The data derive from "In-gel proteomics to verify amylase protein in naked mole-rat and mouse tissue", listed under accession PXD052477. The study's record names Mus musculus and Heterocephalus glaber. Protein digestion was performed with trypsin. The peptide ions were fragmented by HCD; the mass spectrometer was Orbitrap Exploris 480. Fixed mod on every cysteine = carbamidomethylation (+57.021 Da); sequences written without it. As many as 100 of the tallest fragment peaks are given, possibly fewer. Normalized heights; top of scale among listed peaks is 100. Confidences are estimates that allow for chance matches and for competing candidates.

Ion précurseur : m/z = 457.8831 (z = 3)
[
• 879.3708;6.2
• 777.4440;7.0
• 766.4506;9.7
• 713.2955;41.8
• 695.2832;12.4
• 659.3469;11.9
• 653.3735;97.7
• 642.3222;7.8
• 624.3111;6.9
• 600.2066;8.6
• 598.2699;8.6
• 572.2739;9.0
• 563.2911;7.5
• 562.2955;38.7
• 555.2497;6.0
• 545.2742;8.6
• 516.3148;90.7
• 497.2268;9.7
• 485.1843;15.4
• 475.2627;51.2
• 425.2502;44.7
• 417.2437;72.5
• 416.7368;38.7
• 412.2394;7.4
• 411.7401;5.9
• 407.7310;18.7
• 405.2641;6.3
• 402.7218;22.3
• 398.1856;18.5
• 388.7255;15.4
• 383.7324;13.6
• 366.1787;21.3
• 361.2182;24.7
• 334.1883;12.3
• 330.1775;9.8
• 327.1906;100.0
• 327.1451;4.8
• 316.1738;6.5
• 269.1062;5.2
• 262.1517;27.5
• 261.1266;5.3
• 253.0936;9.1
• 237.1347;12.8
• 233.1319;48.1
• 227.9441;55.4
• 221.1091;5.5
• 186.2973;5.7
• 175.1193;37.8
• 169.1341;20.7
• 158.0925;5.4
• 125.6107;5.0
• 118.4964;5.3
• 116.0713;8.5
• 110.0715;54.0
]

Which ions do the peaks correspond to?
175.1193: y1 +R
262.1517: y2 +S
361.2182: y3 +V
475.2627: y4 +N
562.2955: y5 +S
659.3469: y6 +P
330.1775: y6++
366.1787: b3 +LDH
598.2699: b5 +MT
713.2955: b6 +D
158.0925: y1-NH3
545.2742: y5-NH3
642.3222: y6-NH3
695.2832: b6-H2O
879.3708: b8-H2O
485.1843: internal DHMT
110.0715: Imm-H

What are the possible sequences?
LDHMTDPSNVSR
How sure: very high, 99%

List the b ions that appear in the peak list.
b3, b5 and b6.

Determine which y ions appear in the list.
y1, y2, y3, y4, y5 and y6.

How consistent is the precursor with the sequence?
+1.9 ppm, based on a calculated m/z of 457.8822.

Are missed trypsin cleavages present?
Missed sites: 0.